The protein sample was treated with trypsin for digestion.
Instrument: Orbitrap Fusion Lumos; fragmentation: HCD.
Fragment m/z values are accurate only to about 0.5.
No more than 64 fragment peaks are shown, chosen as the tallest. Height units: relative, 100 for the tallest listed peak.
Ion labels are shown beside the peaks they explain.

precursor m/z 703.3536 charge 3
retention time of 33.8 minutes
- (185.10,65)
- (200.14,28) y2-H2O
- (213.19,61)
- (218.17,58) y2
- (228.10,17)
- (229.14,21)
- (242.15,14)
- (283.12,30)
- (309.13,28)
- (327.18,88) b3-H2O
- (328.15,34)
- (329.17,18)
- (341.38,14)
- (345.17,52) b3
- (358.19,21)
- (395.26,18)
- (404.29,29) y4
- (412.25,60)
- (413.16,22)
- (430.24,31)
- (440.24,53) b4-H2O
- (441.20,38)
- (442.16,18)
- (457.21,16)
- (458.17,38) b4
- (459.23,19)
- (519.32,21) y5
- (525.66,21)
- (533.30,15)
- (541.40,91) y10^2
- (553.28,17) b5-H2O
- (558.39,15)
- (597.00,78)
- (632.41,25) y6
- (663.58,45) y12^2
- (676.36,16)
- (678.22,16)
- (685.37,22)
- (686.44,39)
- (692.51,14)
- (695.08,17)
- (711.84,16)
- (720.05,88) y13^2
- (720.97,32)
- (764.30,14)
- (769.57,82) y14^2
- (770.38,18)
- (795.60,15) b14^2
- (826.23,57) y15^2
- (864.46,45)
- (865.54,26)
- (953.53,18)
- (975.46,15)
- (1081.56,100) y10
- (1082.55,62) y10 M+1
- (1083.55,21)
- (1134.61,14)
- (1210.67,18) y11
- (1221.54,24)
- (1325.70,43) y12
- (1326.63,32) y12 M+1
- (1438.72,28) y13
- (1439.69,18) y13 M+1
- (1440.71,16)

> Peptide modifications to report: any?
The answer is no.

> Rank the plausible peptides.
ETNILVLDEPTNHLDADAK, secure